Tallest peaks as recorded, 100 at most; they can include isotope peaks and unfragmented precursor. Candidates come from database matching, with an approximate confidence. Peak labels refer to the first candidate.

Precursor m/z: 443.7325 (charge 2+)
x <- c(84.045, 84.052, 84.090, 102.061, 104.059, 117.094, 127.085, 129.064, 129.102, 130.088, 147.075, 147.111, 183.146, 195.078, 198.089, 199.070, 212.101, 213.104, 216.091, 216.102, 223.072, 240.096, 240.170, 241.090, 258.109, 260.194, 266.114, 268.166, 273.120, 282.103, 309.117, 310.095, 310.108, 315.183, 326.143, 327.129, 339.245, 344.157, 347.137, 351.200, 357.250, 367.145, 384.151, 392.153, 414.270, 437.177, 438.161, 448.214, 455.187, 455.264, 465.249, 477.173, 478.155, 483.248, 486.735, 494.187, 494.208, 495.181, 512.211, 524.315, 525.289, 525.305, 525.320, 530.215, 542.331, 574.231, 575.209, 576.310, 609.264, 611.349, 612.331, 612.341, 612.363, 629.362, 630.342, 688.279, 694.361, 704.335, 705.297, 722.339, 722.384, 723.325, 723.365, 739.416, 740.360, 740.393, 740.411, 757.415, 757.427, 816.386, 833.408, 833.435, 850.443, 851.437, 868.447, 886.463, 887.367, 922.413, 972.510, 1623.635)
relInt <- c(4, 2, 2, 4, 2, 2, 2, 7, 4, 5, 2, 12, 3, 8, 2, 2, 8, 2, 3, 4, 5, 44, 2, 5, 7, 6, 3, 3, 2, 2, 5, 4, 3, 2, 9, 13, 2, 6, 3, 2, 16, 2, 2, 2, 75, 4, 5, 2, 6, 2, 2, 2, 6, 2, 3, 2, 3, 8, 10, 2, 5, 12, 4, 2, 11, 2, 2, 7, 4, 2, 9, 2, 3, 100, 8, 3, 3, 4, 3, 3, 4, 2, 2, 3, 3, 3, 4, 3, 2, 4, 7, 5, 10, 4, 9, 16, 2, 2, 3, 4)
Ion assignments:
- y1, 147.111
- y2, 260.194
- y3, 357.250
- y4, 414.270
- y5, 542.331
- y6, 629.362
- y6²⁺, 315.183
- y7, 757.415
- b2, 258.109
- b5, 530.215
- b7, 740.360
- y1-H2O, 129.102
- y1-NH3, 130.088
- y5-NH3, 525.305
- y6-H2O, 611.349
- y6-NH3, 612.331
- y7-H2O, 739.416
- y7-NH3, 740.393
- b2-H2O, 240.096
- b3-H2O, 327.129
- b4-H2O, 455.187
- b5-H2O, 512.211
- b6-H2O, 609.264
- b7-H2O, 722.339
- b7-NH3, 723.325
- parent, 886.463
- internal GPL, 268.166
- internal SQG, 273.120
- internal QSQ-H2O, 326.143
- internal QSQ, 344.157
- immonium E-H2O, 84.045
Ranked matches:
* EQSQGPLK, firm
Monoisotopic mass: 885.4556 Da | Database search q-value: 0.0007 | Neutral mass: 885.450 Da | Order not fixed by the main ion series: none

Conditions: The sample was digested using trypsin.